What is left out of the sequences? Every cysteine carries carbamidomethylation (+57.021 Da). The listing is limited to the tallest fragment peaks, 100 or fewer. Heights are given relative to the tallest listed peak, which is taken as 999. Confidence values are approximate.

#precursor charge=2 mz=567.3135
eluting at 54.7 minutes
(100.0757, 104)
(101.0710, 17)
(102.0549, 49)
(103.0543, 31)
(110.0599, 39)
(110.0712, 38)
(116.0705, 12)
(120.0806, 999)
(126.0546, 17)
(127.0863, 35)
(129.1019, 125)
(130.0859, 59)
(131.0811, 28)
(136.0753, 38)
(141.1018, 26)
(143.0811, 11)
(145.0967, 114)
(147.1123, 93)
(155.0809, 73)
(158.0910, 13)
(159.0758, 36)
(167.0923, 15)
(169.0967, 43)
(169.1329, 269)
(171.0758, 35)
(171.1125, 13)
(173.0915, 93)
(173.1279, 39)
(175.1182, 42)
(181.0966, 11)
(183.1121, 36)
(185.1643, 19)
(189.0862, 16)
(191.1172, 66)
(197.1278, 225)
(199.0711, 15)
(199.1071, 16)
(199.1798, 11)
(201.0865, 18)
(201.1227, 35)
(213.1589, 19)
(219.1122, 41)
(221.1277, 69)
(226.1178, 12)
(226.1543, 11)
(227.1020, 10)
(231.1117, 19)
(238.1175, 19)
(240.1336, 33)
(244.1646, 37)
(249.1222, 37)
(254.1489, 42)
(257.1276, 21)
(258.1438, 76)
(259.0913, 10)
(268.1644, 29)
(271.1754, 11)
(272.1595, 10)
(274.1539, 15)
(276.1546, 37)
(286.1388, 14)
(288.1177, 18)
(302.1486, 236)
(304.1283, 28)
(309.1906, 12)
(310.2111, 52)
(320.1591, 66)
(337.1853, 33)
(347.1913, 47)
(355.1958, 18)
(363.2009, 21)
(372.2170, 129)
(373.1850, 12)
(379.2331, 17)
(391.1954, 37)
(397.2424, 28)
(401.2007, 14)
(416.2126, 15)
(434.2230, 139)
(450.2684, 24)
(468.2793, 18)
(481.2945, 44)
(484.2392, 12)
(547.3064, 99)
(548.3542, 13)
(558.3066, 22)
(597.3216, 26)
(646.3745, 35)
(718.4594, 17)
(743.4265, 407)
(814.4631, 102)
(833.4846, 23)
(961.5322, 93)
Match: ATFAPVISAEK
Probability correct: 99%
Theoretical neutral mass: 1132.6128 Da
Error: -0.3 ppm
Matched intensity: 82%
Bonds covered: 9 of 10
Order taken from the database: A1-T2
Fragment assignments: 147.1123 -> y1 +K, 276.1546 -> y2 +E, 347.1913 -> y3 +A, 434.2230 -> y4 +S, 547.3064 -> y5 +I, 274.1539 -> y5++, 646.3745 -> y6 +V, 743.4265 -> y7 +P, 372.2170 -> y7++, 814.4631 -> y8 +A, 961.5322 -> y9 +F, 173.0915 -> b2 +AT, 320.1591 -> b3 +F, 391.1954 -> b4 +A, 129.1019 -> y1-H2O, 130.0859 -> y1-NH3, 258.1438 -> y2-H2O, 416.2126 -> y4-H2O, 155.0809 -> b2-H2O, 302.1486 -> b3-H2O, 373.1850 -> b4-H2O, 145.0967 -> a2, 363.2009 -> a4, 558.3066 -> prec-H2O++, 131.0811 -> SA-CO internal, 141.1018 -> AP-CO internal, 159.0758 -> SA internal, 169.0967 -> AP internal, 169.1329 -> PV-CO internal, 173.1279 -> IS-CO internal, 183.1121 -> IS-H2O internal, 185.1643 -> VI-CO internal, 191.1172 -> FA-CO internal, 197.1278 -> PV internal, 201.0865 -> AE internal, 201.1227 -> IS internal, 213.1589 -> VI internal, 219.1122 -> FA internal, 221.1277 -> TF-CO internal, 231.1117 -> TF-H2O internal, 249.1222 -> TF internal, 254.1489 -> ISA-H2O internal, 268.1644 -> APV internal, 272.1595 -> ISA internal, 288.1177 -> SAE internal, 310.2111 -> PVI internal, 397.2424 -> PVIS internal, 401.2007 -> ISAE internal, 468.2793 -> PVISA internal, 597.3216 -> PVISAE internal, 102.0549 -> E immonium, 120.0806 -> F immonium

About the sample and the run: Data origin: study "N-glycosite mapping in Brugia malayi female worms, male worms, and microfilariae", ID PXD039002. The sample was sourced from Brugia malayi. Experimental condition: material: microfilariae; time: microfilariae; treatment: PNGase F deglycosylation in 18O water; extract: total tryptic peptides (no enrichment). Digestion was done with trypsin. How were the spectra acquired? On Q Exactive, using HCD.